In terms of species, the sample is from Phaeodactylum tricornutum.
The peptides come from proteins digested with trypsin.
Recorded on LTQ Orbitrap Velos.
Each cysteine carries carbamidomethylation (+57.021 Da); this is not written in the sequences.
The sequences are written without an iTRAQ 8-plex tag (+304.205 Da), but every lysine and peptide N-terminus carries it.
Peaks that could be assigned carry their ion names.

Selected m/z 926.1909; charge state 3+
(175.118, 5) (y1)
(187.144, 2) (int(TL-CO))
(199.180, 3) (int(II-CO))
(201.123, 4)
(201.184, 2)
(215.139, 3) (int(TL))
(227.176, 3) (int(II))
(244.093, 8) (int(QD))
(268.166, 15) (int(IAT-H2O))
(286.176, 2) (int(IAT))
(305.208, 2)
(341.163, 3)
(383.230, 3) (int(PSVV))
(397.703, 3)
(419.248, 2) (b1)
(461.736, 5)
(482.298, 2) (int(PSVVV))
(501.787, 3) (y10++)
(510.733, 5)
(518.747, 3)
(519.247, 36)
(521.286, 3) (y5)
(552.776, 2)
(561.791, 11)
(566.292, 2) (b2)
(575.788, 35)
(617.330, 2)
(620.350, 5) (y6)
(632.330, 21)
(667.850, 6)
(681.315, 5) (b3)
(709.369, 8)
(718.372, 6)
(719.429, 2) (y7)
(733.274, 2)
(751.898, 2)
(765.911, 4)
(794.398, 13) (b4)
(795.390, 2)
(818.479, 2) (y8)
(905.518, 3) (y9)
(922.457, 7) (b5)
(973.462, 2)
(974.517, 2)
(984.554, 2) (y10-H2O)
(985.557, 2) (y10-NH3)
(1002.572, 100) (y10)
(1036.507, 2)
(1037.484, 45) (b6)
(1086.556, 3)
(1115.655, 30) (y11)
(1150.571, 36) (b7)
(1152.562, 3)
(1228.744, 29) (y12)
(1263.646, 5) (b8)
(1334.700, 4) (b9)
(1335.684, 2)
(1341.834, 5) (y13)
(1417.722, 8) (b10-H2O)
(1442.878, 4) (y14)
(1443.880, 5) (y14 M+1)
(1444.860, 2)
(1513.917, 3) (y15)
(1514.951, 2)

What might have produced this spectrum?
{"NM[Oxidation]DLQDIIATLILPSVVVFAAGR": 0.99}

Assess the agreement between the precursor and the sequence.
The expected m/z is 926.1910, making the error -0.1 ppm.

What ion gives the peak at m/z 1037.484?
Ion b6 is the peak at m/z 1037.484: the first 6 residues (NMDLQD), charge 1+.

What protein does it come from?
Uncharacterized protein (PTTT1_LOCUS32942, A0A8J9T9E1), residues 165 to 187.

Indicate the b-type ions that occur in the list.
b1, b2, b3, b4, b5, b6, b7, b8 and b9.